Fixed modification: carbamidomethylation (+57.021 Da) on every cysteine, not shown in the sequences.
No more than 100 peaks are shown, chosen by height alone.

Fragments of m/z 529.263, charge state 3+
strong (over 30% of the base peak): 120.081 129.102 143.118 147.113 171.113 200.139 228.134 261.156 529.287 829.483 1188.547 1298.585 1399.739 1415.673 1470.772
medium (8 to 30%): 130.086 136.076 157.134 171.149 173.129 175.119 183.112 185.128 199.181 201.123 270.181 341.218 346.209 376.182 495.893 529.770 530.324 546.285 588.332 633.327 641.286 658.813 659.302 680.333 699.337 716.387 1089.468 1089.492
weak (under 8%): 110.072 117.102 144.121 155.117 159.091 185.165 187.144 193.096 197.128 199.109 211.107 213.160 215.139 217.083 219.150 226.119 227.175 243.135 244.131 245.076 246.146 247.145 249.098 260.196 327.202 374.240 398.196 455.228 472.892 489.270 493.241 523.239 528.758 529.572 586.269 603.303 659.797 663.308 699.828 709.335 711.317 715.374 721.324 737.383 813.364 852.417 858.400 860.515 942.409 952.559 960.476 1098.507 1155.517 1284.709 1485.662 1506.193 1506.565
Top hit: AVVQVFEGTSGIDNK, carrying a sodium ion in place of a proton (+21.982 Da) at an undetermined site
Match probability: 0.90
Close rivals: none in contention
Measured neutral mass: 1584.767 Da
Fragment ions:
  143.118 a2+
  228.134 int VQ
  171.113 b2+
  1415.673 y13+
  200.139 int VQ-CO
  1188.547 y11+
  261.156 y2+
  129.102 y1-H2O+
  1298.585 y12-H2O+
  120.081 Imm-F
  147.113 y1+
  130.086 y1-NH3+
  658.813 y12++
  699.337 y13-H2O++
  633.327 y6+
  1089.492 y10+
  546.285 y5+
  376.182 y3+
  270.181 b3+
  327.202 int VVQ
  699.828 y13-NH3++
  852.417 b8+
  586.269 y11-NH3++
  942.409 y9+
  244.131 y2-NH3+
  219.150 int VF-CO
  247.145 int VF
  489.270 y4+
  144.121 a2+ isotope

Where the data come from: The biological material was derived from Arabidopsis thaliana. For digestion, trypsin was used. Instrument: Q Exactive HF. Note that fragments of known charge are reported as if singly charged.